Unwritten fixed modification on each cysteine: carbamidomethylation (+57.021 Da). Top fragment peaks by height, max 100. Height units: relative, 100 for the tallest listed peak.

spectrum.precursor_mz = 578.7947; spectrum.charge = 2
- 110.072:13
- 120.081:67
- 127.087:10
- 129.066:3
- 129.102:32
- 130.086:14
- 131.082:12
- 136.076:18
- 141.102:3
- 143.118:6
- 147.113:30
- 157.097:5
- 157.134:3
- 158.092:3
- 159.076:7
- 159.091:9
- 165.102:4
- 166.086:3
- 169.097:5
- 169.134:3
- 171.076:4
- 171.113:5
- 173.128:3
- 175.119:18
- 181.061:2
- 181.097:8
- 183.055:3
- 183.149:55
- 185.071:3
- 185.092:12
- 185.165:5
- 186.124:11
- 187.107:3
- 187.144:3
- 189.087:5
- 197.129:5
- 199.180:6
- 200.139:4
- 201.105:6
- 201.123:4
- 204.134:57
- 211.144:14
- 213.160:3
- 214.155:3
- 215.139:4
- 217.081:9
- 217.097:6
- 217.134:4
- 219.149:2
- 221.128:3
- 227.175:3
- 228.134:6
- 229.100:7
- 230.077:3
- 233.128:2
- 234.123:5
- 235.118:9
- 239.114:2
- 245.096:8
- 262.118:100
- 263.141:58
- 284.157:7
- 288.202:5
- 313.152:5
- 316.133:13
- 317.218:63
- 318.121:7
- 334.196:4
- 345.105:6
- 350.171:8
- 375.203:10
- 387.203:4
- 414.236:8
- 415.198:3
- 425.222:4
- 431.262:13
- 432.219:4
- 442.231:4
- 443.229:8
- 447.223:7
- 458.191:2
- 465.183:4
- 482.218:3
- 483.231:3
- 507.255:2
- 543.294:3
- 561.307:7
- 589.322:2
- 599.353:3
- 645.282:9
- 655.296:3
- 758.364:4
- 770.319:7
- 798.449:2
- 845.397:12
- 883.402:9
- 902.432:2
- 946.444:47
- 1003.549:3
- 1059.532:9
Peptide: PITSLYFCR, probability 0.99
Modified residues: only the fixed ones | Monoisotopic mass: 1155.5747 Da | Explained intensity: 25% | Bond coverage: 7 of 8 | Observed mass: 1155.575 Da
Interpreted peaks: 120.081 is immonium F | 183.149 is a2 | 946.444 is y7 | 136.076 is immonium Y | 175.119 is y1 | 211.144 is b2 | 845.397 is y6 | 1059.532 is y8 | 645.282 is y4 | 318.121 is y2-NH3 | 758.364 is y5 | 158.092 is y1-NH3 | 482.218 is y3

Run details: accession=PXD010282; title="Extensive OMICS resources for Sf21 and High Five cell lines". Species listed for the study: Spodoptera frugiperda and Trichoplusia ni. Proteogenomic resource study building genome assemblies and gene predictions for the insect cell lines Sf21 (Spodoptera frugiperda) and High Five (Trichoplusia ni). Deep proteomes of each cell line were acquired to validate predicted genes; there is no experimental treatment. Recorded for this sample: strain: Sf21; material: cells; extract: tryptic peptides, high pH reversed-phase prefractionated; method: MaxQuant Andromeda peak list, HCD FTMS. Proteins were subjected to digestion with trypsin. Charge deconvolution was applied to those fragments whose charge was readable.